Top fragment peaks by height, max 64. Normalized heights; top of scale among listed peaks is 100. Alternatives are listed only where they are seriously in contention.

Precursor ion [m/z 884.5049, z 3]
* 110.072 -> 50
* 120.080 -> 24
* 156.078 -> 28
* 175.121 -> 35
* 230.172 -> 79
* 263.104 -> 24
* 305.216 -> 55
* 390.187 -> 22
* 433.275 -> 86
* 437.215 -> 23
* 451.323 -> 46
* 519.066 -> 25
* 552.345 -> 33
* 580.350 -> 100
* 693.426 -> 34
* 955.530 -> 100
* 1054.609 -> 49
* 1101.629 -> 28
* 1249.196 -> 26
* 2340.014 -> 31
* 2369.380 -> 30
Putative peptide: (tmtpro)-QFIFDVVNEGGEK(tmtpro)EK(tmtpro)
Estimated confidence: 90%
Lower-ranked matches: nothing close
Monoisotopic mass: 2650.4788 Da
Precursor error: +5.3 ppm
Share of listed intensity explained: 62%
Bonds covered: 6 of 14
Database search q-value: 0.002
Protein's organism: Mus musculus
Order not shown by the fragments: F4-D5, V7-E14
Ion assignments: imm(F) = 120.080 | FD internal = 263.104 | tag ion = 305.216 | b1 = 433.275 | y1 = 451.323 | a2 = 552.345 | b2 = 580.350 | b3 = 693.426 | b5 = 955.530 | b6 = 1054.609 | y14-NH3++ = 1101.629

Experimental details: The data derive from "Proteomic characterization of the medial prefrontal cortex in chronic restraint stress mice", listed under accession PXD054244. The sample under study is from Mus musculus. Sample details: material: medial prefrontal cortex. The digestion used trypsin. The measurements were made on Orbitrap Fusion Lumos.